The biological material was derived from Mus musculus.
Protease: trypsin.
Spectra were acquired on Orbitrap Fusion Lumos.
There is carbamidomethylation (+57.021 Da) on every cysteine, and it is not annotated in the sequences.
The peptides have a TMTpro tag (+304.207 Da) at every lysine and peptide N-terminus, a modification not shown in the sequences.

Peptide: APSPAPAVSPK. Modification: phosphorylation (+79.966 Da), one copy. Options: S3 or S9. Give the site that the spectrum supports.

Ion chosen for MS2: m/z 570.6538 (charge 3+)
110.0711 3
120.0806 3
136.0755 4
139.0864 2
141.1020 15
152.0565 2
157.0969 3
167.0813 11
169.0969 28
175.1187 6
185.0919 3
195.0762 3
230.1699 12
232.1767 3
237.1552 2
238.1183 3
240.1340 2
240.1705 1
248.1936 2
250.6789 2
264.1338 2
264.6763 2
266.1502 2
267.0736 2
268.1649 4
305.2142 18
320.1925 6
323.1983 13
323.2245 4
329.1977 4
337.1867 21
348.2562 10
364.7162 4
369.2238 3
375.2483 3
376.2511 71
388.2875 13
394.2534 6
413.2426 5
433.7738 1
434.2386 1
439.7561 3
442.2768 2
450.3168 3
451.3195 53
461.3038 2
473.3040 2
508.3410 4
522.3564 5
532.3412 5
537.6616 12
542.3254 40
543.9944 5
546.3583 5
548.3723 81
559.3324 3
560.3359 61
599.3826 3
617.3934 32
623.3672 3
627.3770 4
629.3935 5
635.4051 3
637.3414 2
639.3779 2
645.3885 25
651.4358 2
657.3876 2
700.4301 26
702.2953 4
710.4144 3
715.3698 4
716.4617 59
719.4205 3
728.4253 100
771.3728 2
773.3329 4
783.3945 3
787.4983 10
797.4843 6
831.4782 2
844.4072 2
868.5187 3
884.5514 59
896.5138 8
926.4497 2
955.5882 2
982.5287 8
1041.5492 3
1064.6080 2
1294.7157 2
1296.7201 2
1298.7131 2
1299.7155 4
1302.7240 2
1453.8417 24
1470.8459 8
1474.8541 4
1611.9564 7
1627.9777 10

The ions b3 at 560.3359, b5 at 728.4253 and y6 at 982.5287 fit S9 and not S3. The site is S9, that is, APSPAPAVS[Phospho]PK.

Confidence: very high
Identified fragments: 141.1020: internal-PA-CO, 157.0969: internal-PS-CO, 167.0813: internal-PS-H2O, 169.0969: internal-PA, 185.0919: internal-PS, 240.1340: internal-APA, 266.1502: internal-PAP, 267.0736: internal-VS[Phospho], 268.1649: internal-PAV, 305.2142: cleaved tag, 337.1867: internal-PAPA, 348.2562: a1, 376.2511: b1, 394.2534: y5-H3PO4²⁺, 434.2386: y5-H2O²⁺, 451.3195: y1, 473.3040: b2, 532.3412: a3, 542.3254: b3-H2O, 548.3723: y2, 560.3359: b3, 617.3934: y3-H3PO4, 629.3935: a4, 639.3779: b4-H2O, 657.3876: b4, 700.4301: a5, 710.4144: b5-H2O, 715.3698: y3, 716.4617: y4-H3PO4, 728.4253: b5, 787.4983: y5-H3PO4, 868.5187: a7, 884.5514: y6-H3PO4, 896.5138: b7, 955.5882: y7-H3PO4, 982.5287: y6, 1064.6080: b9-H3PO4